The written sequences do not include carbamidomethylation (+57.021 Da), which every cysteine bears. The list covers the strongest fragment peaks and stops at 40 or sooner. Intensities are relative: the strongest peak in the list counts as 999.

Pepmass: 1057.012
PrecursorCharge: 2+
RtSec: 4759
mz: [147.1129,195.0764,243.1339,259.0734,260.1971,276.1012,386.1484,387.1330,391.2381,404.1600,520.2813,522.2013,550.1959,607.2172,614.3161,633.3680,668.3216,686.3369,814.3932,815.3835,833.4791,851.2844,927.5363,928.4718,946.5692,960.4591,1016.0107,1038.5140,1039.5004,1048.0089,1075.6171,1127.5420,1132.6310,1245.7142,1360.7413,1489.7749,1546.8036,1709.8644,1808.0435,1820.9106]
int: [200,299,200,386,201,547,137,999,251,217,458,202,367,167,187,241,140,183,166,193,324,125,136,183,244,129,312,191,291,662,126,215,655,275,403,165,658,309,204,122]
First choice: QM[Oxidation]QYGEDLGELSLIEMLK (0.99)
Molecular formula: C91H149N21O32S2
Calculated monoisotopic mass: 2112.0119 Da
Cleavages seen: 15 of 17
Protein match: Uncharacterized protein (PSYICH_LOCUS2143, A0A9P0CI49)
Position in protein: 239-256
Taxon: Psylliodes chrysocephalus
Precursor neutral mass: 2112.009 Da
Order not shown by the fragments: Q1-M2, S12-L13
Marked peaks:
387.13 → b(3)-NH3
1048.01 → p-H2O²⁺
1546.80 → y(14)
1132.63 → y(10)
276.10 → b(2)
520.28 → y(4)
1360.74 → y(12)
259.07 → b(2)-NH3
550.20 → b(4)-NH3
833.48 → y(7)
1709.86 → y(15)
1245.71 → y(11)
391.24 → y(3)
946.57 → y(8)
633.37 → y(5)
404.16 → b(3)
260.20 → y(2)
147.11 → y(1)
243.13 → internal EL
607.22 → b(5)-NH3
1489.77 → y(13)
386.15 → b(3)-H2O
1075.62 → y(9)
851.28 → b(7)-NH3
1820.91 → y(16)-NH3

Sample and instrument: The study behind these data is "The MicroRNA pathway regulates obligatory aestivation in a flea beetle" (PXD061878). Organism: Psylliodes chrysocephalus. Experimental condition: material: whole body, adult females (pool of 4). Proteins were digested with trypsin. Instrument: Q Exactive; fragmentation: HCD.